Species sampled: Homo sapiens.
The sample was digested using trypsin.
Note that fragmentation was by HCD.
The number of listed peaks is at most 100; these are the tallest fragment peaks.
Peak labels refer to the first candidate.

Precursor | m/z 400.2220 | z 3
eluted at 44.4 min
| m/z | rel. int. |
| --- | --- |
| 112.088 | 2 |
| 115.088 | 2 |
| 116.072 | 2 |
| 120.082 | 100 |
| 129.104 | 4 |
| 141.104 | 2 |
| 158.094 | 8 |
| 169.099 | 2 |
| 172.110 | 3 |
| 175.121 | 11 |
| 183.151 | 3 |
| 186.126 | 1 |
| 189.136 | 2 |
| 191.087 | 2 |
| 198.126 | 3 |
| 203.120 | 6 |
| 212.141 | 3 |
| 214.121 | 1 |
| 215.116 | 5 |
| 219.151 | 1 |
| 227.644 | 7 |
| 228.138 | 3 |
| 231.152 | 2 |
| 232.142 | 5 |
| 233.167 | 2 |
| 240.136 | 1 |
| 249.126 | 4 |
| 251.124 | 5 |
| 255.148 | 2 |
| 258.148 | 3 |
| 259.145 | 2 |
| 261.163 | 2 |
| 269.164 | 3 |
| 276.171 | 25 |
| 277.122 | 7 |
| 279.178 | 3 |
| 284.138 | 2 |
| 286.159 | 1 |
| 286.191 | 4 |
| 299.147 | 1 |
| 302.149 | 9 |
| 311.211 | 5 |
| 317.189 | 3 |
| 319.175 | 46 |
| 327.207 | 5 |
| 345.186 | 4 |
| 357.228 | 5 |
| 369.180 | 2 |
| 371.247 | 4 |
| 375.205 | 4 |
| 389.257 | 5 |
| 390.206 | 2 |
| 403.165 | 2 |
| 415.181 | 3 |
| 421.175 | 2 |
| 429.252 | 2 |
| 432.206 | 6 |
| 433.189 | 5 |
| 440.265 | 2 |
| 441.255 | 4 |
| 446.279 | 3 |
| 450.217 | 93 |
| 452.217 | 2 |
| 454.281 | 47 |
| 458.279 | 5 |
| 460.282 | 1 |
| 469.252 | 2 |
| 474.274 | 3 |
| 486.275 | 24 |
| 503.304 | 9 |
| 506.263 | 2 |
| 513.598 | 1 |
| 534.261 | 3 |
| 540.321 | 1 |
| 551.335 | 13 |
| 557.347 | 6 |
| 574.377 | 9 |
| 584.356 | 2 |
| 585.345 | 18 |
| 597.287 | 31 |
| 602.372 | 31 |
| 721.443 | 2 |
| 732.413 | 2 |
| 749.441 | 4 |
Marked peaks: 175.121: y(1) +R; 232.142: y(2) +G; 319.175: y(3) +S; 450.217: y(4) +M; 597.287: y(5) +F; 299.147: y(5)(2+); 276.171: b(2) +KF; 389.257: b(3) +L; 503.304: b(4) +N; 602.372: b(5) +V; 749.441: b(6) +F; 158.094: y(1)-NH3; 215.116: y(2)-NH3; 302.149: y(3)-NH3; 432.206: y(4)-H2O; 433.189: y(4)-NH3; 259.145: b(2)-NH3; 371.247: b(3)-H2O; 186.126: b(3)-H2O(2+); 486.275: b(4)-NH3; 584.356: b(5)-H2O; 585.345: b(5)-NH3; 732.413: b(6)-NH3; 574.377: a(5); 721.443: a(6); 214.121: internal NV; 228.138: internal LN; 233.167: internal FL-CO; 261.163: internal FL; 327.207: internal LNV; 375.205: internal FLN; 474.274: internal FLNV; 112.088: Imm-R-NH3; 120.082: Imm-F
Top hit: KFLNVFMSGR
Confidence in the match: 99%
Mods: none
Molecular formula: C55H87N15O13S
Intensity explained: 71%
Bond coverage: 8 of 9
Protein match: C-Jun-amino-terminal kinase-interacting protein 1 (MAPK8IP1, Q9UQF2)
Location: 459-468
Taxon: Homo sapiens